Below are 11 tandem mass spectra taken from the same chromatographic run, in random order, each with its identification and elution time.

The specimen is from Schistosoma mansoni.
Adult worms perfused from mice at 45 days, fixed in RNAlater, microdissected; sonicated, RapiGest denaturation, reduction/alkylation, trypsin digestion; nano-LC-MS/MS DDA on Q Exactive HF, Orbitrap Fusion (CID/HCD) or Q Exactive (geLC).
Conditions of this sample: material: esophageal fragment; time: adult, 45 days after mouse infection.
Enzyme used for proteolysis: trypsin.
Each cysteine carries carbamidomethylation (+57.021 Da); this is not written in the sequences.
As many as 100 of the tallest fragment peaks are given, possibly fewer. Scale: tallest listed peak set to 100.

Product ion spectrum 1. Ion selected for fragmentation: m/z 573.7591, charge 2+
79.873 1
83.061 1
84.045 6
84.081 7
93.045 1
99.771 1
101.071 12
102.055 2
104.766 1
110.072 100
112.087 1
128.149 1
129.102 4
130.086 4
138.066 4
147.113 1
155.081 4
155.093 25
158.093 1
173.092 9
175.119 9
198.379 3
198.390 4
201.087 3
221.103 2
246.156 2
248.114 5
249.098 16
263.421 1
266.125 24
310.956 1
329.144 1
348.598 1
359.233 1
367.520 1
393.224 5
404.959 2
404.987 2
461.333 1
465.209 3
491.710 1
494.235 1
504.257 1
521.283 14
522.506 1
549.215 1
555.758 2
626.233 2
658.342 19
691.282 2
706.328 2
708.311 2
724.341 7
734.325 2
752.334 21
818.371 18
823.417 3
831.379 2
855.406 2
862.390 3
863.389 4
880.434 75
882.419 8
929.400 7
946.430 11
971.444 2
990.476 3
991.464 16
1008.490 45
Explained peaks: 175.12 [y1 +R]; 246.16 [y2 +A]; 393.22 [y3 +F]; 521.28 [y4 +Q]; 658.34 [y5 +H]; 818.37 [y6 +C]; 946.43 [y7 +Q]; 201.09 [b2 +AE]; 329.14 [b3 +Q]; 626.23 [b5 +CH]; 158.09 [y1-NH3]; 504.26 [y4-NH3]; 929.40 [y7-NH3]; 465.21 [y7-NH3 2+]; 173.09 [a2]; 84.05 [E-H2O immonium]; 101.07 [Q immonium]; 102.06 [E immonium]; 110.07 [H immonium]; 112.09 [R-NH3 immonium]
Match: AEQCHQFAR
Chance of being right: 0.99
Recorded at 17.0 min

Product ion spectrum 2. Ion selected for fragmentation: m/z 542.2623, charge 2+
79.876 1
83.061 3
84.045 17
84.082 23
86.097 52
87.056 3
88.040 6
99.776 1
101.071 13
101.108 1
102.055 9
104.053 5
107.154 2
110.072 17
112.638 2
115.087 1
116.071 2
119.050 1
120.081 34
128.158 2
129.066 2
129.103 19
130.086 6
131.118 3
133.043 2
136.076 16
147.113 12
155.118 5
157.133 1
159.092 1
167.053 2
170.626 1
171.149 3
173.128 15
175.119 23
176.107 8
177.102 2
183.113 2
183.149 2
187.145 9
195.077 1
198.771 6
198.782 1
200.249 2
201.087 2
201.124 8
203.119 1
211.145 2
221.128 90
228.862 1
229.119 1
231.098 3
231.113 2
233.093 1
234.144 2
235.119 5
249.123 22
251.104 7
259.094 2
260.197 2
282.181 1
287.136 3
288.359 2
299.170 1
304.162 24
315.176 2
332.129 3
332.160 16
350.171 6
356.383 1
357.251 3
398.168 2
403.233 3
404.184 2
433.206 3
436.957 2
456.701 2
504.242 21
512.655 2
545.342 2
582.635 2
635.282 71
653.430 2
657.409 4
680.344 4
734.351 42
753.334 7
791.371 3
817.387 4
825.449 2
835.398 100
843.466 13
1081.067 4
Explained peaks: 175.12 [y1 +R]; 304.16 [y2 +E]; 433.21 [y3 +E]; 504.24 [y4 +A]; 635.28 [y5 +M]; 734.35 [y6 +V]; 835.40 [y7 +T]; 249.12 [b2 +TF]; 350.17 [b3 +T]; 287.14 [y2-NH3]; 817.39 [y7-H2O]; 231.11 [b2-H2O]; 332.16 [b3-H2O]; 221.13 [a2]; 173.13 [TV-CO internal]; 183.11 [TV-H2O internal]; 201.09 [AE internal]; 201.12 [TV internal]; 231.10 [EE-CO internal]; 259.09 [EE internal]; 332.13 [MAE internal]; 84.05 [E-H2O immonium]; 102.06 [E immonium]; 104.05 [M immonium]; 120.08 [F immonium]
Match: TFTVMAEER
Chance of being right: 0.99
Recorded at 38.2 min

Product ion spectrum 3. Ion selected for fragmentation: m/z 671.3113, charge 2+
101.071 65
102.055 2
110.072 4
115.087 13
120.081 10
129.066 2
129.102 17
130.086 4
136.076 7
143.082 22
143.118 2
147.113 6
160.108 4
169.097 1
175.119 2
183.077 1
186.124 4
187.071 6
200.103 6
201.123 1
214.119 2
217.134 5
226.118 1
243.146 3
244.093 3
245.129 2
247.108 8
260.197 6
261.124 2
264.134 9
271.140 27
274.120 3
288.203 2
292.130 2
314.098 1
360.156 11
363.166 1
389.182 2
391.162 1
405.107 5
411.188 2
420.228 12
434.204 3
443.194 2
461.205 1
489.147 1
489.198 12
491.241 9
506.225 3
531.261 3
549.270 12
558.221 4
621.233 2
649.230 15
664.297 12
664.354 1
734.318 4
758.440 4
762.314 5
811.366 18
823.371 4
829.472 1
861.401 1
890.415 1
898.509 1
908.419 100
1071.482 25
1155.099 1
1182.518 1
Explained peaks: 147.11 [y1 +K]; 260.20 [y2 +I]; 420.23 [y3 +C]; 549.27 [y4 +E]; 664.30 [y5 +D]; 811.37 [y6 +F]; 908.42 [y7 +P]; 1071.48 [y8 +Y]; 143.08 [b2 +AA]; 271.14 [b3 +Q]; 434.20 [b4 +Y]; 531.26 [b5 +P]; 129.10 [y1-H2O]; 130.09 [y1-NH3]; 890.42 [y7-H2O]; 1182.52 [y9-NH3]; 115.09 [a2]; 243.15 [a3]; 200.10 [AQ internal]; 217.13 [PF-CO internal]; 245.13 [PF internal]; 261.12 [YP internal]; 264.13 [QY-CO internal]; 274.12 [CI internal]; 292.13 [QY internal]; 360.16 [PFD internal]; 363.17 [AQY internal]; 389.18 [QYP internal]; 405.11 [DEC internal]; 489.20 [PFDE internal]; 649.23 [PFDEC internal]; 762.31 [PFDECI internal]; 101.07 [Q immonium]; 102.06 [E immonium]; 120.08 [F immonium]; 136.08 [Y immonium]
Match: AAQYPFDECIK
Chance of being right: 0.99
Recorded at 45.0 min

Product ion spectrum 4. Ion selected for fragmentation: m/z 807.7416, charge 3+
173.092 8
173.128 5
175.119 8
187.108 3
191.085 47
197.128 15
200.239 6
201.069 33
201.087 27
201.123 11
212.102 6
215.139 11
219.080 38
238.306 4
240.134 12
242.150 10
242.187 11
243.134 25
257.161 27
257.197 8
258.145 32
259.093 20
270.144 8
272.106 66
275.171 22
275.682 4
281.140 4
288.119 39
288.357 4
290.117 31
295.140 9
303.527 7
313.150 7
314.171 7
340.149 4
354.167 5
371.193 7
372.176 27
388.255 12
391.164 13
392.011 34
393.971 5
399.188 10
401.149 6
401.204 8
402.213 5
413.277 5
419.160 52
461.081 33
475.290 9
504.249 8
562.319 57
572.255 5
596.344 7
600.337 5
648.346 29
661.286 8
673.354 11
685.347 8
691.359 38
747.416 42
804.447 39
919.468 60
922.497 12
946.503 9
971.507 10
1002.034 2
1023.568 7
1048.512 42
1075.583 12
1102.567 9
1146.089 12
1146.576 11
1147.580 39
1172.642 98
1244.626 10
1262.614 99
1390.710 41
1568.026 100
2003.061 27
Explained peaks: 275.17 [y2 +QK]; 388.26 [y3 +L]; 475.29 [y4 +S]; 562.32 [y5 +S]; 691.36 [y6 +E]; 804.45 [y7 +L]; 919.47 [y8 +D]; 1048.51 [y9 +E]; 1147.58 [y10 +V]; 1262.61 [y11 +D]; 1390.71 [y12 +K]; 2003.06 [y17]; 1002.03 [y17 2+]; 219.08 [b2 +MS]; 290.12 [b3 +A]; 419.16 [b4 +E]; 661.29 [b6 +IE]; 257.16 [y2-H2O]; 258.15 [y2-NH3]; 673.35 [y6-H2O]; 201.07 [b2-H2O]; 272.11 [b3-H2O]; 401.15 [b4-H2O]; 191.09 [a2]; 391.16 [a4]; 173.09 [AE-CO internal]; 173.13 [SL-CO internal]; 201.09 [AE internal]; 201.12 [SL internal]; 215.14 [EI-CO internal]; 242.15 [LQ internal]; 242.19 [LK internal]; 243.13 [EI internal]; 257.20 [KK internal]; 259.09 [EE internal]; 288.12 [SAE internal]; 314.17 [AEI internal]; 354.17 [EIE-H2O internal]; 372.18 [EIE internal]; 401.20 [SAEI internal]
Match: MSAEIEELKKDVEDLESSLQK
Chance of being right: 0.99
Recorded at 75.9 min

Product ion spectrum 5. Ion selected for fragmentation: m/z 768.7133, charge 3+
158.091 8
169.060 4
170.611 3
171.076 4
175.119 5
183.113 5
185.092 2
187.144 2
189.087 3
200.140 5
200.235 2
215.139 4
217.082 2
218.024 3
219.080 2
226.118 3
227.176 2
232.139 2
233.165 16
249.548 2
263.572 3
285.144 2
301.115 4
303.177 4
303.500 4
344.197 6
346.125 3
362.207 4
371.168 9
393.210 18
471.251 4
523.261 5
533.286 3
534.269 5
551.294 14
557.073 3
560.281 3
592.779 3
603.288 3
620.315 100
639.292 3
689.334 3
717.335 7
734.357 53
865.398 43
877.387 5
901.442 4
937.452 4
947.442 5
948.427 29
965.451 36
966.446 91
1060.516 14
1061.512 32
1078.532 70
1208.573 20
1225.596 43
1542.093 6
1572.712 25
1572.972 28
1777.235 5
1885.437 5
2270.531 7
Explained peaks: 175.12 [y1 +R]; 232.14 [y2 +G]; 303.18 [y3 +A]; 523.26 [y5 +GY]; 620.32 [y6 +P]; 734.36 [y7 +N]; 865.40 [y8 +M]; 966.45 [y9 +T]; 551.29 [b5]; 965.45 [b9]; 1078.53 [b10 +I]; 1225.60 [b11 +F]; 158.09 [y1-NH3]; 603.29 [y6-NH3]; 717.34 [y7-NH3]; 533.29 [b5-H2O]; 534.27 [b5-NH3]; 877.39 [b8-NH3]; 947.44 [b9-H2O]; 948.43 [b9-NH3]; 1060.52 [b10-H2O]; 1061.51 [b10-NH3]; 1208.57 [b11-NH3]; 200.14 [a2]; 937.45 [a9]; 187.14 [IT-CO internal]; 215.14 [IT internal]; 344.20 [FIT-H2O internal]; 362.21 [FIT internal]
Match: QVSVHPDMAIFITMNPGYAGR
Chance of being right: 0.99
Recorded at 63.9 min

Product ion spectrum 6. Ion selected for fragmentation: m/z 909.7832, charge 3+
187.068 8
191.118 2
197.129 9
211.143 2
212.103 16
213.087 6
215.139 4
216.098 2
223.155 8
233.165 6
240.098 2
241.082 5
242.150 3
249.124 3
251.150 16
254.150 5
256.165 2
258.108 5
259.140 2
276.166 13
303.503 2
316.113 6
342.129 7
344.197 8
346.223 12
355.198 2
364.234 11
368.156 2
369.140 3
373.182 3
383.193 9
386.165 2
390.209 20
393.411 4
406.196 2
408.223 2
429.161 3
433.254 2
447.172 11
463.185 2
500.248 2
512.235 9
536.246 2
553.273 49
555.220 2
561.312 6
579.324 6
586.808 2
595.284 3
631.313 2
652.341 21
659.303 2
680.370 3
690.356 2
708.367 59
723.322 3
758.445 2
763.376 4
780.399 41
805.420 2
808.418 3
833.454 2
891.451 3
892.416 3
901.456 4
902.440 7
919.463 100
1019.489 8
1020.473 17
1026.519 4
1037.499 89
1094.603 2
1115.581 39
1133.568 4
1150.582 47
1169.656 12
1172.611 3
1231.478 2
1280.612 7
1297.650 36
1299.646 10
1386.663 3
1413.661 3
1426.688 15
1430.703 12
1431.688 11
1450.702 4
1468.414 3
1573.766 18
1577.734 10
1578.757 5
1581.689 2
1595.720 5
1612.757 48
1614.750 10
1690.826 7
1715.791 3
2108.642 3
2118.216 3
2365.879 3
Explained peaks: 276.17 [y2 +TR]; 390.21 [y3 +N]; 553.27 [y4 +Y]; 652.34 [y5 +V]; 780.40 [y6 +Q]; 1037.50 [y8 +QE]; 1150.58 [y9 +I]; 1297.65 [y10 +F]; 1426.69 [y11 +E]; 1612.76 [y13 +GE]; 251.15 [b2 +HL]; 364.23 [b3 +I]; 579.32 [b5 +SQ]; 708.37 [b6 +E]; 805.42 [b7 +P]; 919.46 [b8 +N]; 1115.58 [b10 +PV]; 1172.61 [b11 +G]; 586.81 [b11 2+]; 259.14 [y2-NH3]; 373.18 [y3-NH3]; 536.25 [y4-NH3]; 763.38 [y6-NH3]; 892.42 [y7-NH3]; 1019.49 [y8-H2O]; 1020.47 [y8-NH3]; 1133.57 [y9-NH3]; 1595.72 [y13-NH3]; 346.22 [b3-H2O]; 433.25 [b4-H2O]; 561.31 [b5-H2O]; 690.36 [b6-H2O]; 901.46 [b8-H2O]; 902.44 [b8-NH3]; 500.25 [b9-NH3 2+]; 1413.66 [b13-NH3]; 223.16 [a2]; 680.37 [a6]; 197.13 [PV internal]; 212.10 [PN internal]; 216.10 [SQ internal]; 240.10 [QE-H2O internal]; 242.15 [IQ internal]; 254.15 [PVG internal]; 258.11 [QE internal]; 316.11 [GEE internal]; 368.16 [QEQ-H2O internal]; 383.19 [PVGE internal]; 386.17 [QEQ internal]; 408.22 [PNPV internal]; 463.19 [GEEF internal]; 512.24 [PVGEE internal]; 659.30 [PVGEEF internal]
Match: HLISQEPNPVGEEFIQEQVYNTR
Chance of being right: 0.99
Recorded at 57.4 min

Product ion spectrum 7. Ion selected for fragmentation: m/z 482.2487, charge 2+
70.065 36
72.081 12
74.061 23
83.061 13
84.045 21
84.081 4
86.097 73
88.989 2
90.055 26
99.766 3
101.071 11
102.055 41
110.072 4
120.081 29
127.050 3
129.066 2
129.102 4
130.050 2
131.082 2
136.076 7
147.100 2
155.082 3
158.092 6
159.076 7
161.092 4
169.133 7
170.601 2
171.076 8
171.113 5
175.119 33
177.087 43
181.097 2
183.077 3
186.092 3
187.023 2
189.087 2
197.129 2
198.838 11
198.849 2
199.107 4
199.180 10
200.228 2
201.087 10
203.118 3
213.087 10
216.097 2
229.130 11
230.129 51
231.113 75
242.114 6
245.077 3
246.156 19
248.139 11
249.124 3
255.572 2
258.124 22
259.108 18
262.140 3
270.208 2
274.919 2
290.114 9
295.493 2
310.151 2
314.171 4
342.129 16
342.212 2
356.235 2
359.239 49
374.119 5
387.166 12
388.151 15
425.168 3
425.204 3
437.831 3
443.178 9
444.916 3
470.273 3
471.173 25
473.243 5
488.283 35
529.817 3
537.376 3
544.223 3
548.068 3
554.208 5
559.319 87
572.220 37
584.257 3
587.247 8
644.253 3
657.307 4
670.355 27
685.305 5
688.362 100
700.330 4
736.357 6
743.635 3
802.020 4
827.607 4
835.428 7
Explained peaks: 175.12 [y1 +R]; 246.16 [y2 +A]; 359.24 [y3 +L]; 488.28 [y4 +E]; 559.32 [y5 +A]; 688.36 [y6 +E]; 835.43 [y7 +F]; 158.09 [y1-NH3]; 229.13 [y2-NH3]; 342.21 [y3-NH3]; 470.27 [y4-H2O]; 670.36 [y6-H2O]; 258.12 [b2-H2O]; 259.11 [b2-NH3]; 387.17 [b3-H2O]; 388.15 [b3-NH3]; 587.25 [b5-H2O]; 700.33 [b6-H2O]; 101.07 [a1]; 248.14 [a2]; 473.24 [prec-H2O 2+]; 183.08 [EA-H2O internal]; 201.09 [EA internal]; 314.17 [AEL internal]; 84.05 [E-H2O immonium]; 86.10 [L/I immonium]; 102.06 [E immonium]; 120.08 [F immonium]
Match: QFEAELAR
Chance of being right: 0.99
Recorded at 34.4 min

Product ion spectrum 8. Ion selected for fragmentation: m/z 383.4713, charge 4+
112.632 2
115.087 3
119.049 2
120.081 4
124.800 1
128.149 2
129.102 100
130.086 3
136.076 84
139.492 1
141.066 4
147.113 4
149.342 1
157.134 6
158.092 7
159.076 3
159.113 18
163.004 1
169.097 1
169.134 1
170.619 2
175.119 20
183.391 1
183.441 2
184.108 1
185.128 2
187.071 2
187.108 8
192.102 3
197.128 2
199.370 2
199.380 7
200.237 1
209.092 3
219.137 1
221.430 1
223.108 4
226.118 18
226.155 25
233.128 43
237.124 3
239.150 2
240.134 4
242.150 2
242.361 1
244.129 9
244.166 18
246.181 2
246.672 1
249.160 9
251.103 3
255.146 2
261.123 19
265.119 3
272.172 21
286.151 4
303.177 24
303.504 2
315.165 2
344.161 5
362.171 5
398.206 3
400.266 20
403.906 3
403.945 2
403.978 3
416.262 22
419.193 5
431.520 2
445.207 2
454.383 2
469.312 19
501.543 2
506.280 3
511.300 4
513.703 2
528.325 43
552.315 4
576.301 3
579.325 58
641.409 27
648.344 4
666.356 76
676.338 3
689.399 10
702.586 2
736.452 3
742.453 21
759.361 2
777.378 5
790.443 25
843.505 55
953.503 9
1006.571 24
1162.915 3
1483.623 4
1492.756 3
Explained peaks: 175.12 [y1 +R]; 272.17 [y2 +P]; 400.27 [y3 +K]; 528.33 [y4 +Q]; 641.41 [y5 +L]; 742.45 [y6 +T]; 843.51 [y7 +T]; 1006.57 [y8 +Y]; 552.32 [y9 2+ +P]; 185.13 [b2 +IA]; 158.09 [y1-NH3]; 255.15 [y2-NH3]; 511.30 [y4-NH3]; 157.13 [a2]; 315.17 [ADK internal]; 344.16 [PYT-H2O internal]; 362.17 [PYT internal]; 576.30 [PYTTL internal]; 136.08 [Y immonium]
Match: IADKPYTTLQKPR
Chance of being right: 0.99
Probable second peptide in the scan: VPYTGYPKPK (3+, m/z 383.88): 147.11 [y1]; 197.13 [b2]; 244.17 [y2]; 469.31 [y4]; 689.40 [y6]; 790.44 [y7]; 953.50 [y8]
Recorded at 26.6 min

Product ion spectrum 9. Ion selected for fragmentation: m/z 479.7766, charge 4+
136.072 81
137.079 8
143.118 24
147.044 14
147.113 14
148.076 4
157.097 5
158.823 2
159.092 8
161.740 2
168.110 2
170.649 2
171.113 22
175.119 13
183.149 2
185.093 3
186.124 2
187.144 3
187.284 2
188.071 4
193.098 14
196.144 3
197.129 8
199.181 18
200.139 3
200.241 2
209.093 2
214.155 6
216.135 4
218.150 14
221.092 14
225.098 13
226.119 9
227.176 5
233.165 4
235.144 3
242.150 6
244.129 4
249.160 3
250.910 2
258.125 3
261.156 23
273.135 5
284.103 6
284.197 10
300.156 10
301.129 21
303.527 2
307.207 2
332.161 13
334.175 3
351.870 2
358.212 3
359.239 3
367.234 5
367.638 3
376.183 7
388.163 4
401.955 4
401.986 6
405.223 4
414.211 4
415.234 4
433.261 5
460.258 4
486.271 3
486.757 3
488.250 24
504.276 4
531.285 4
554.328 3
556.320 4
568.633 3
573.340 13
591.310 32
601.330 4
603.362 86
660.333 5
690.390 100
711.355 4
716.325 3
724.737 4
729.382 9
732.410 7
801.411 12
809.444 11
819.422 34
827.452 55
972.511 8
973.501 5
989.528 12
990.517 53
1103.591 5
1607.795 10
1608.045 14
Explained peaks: 147.11 [y1 +K]; 261.16 [y2 +N]; 376.18 [y3 +D]; 504.28 [y4 +K]; 591.31 [y5 +S]; 819.42 [y7 +EV]; 989.53 [y9 +GL]; 573.34 [b5]; 244.13 [y2-NH3]; 486.27 [y4-H2O]; 801.41 [y7-H2O]; 486.76 [y9-NH3 2+]; 284.20 [LGL internal]; 300.16 [GLE internal]; 332.16 [SPF internal]; 358.21 [PFI internal]; 460.26 [KSPF internal]
Match: IKSPFIQLGLEVSKDNK
Chance of being right: 0.99
Recorded at 52.7 min

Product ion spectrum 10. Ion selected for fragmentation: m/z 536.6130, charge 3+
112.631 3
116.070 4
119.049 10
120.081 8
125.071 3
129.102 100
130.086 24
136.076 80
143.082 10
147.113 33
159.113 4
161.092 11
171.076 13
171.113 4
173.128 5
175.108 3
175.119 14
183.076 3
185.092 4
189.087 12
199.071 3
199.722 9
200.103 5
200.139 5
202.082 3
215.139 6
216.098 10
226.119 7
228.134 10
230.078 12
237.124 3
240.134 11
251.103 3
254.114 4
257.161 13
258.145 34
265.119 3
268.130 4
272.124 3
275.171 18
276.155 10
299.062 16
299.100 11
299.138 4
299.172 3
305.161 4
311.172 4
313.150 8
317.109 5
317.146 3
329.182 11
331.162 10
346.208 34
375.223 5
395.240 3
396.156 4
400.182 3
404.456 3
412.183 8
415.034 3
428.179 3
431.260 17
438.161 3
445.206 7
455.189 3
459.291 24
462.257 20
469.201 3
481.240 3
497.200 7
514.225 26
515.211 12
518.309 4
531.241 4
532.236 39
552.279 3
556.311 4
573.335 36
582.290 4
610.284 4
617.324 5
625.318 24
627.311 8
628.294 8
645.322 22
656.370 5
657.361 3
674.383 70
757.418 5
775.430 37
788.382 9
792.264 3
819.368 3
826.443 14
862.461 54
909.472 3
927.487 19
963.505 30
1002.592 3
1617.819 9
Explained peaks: 147.11 [y1 +K]; 275.17 [y2 +Q]; 346.21 [y3 +A]; 459.29 [y4 +L]; 573.34 [y5 +N]; 674.38 [y6 +T]; 775.43 [y7 +T]; 862.46 [y8 +S]; 963.51 [y9 +T]; 331.16 [b3 +SKD]; 445.21 [b4 +N]; 532.24 [b5 +S]; 645.32 [b6 +L]; 129.10 [y1-H2O]; 130.09 [y1-NH3]; 257.16 [y2-H2O]; 258.15 [y2-NH3]; 329.18 [y3-NH3]; 556.31 [y5-NH3]; 656.37 [y6-H2O]; 657.36 [y6-NH3]; 757.42 [y7-H2O]; 313.15 [b3-H2O]; 428.18 [b4-NH3]; 514.23 [b5-H2O]; 515.21 [b5-NH3]; 627.31 [b6-H2O]; 628.29 [b6-NH3]; 617.32 [a6]; 161.09 [TS-CO internal]; 171.08 [TS-H2O internal]; 189.09 [TS internal]; 200.10 [AQ internal]; 200.14 [NL-CO internal]; 202.08 [NS internal]; 215.14 [LT internal]; 216.10 [TN internal]; 228.13 [NL internal]; 230.08 [DN internal]; 299.10 [DNS-H2O internal]; 299.17 [NLA internal]; 317.11 [DNS internal]; 317.15 [TTN internal]
Match: SKDNSLTSTTNLAQK
Chance of being right: 0.99
Probable second peptide in the scan: KHHM[+15.9949]M[+15.9949]GETDEEYYSVEK (4+, m/z 536.98): 276.16 [y2]; 375.22 [y3]; 462.26 [y4]; 625.32 [y5]; 788.38 [y6]
Recorded at 26.5 min

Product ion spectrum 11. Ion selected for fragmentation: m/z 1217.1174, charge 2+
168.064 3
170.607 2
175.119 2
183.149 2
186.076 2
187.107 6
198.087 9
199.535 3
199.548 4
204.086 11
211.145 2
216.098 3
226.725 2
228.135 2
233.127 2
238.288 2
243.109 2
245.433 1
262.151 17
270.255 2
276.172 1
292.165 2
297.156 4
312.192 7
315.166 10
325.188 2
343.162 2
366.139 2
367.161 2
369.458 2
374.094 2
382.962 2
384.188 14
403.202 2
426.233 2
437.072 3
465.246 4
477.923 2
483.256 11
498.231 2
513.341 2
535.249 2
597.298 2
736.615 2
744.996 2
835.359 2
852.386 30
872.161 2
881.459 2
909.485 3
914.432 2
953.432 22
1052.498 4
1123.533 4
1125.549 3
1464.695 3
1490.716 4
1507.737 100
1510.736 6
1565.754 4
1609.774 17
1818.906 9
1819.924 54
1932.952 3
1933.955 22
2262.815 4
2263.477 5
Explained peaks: 175.12 [y1 +R]; 262.15 [y2 +S]; 852.39 [y7]; 953.43 [y8 +T]; 1052.50 [y9 +V]; 1123.53 [y10 +A]; 1507.74 [y14]; 1818.91 [y17 +PLT]; 1932.95 [y18 +N]; 187.11 [b2 +SV]; 315.17 [b3 +Q]; 835.36 [y7-NH3]; 1490.72 [y14-NH3]; 297.16 [b3-H2O]; 384.19 [b4-H2O]; 483.26 [b5-H2O]; 597.30 [b6-H2O]; 183.15 [PL-CO internal]; 198.09 [QS-H2O internal]; 211.15 [PL internal]; 216.10 [QS internal]; 228.14 [VQ internal]; 312.19 [PLT internal]; 325.19 [NPL internal]; 426.23 [NPLT internal]
Match: SVQSVNPLTPSSLAVTPQSYDSR
Chance of being right: 0.99
Recorded at 56.7 min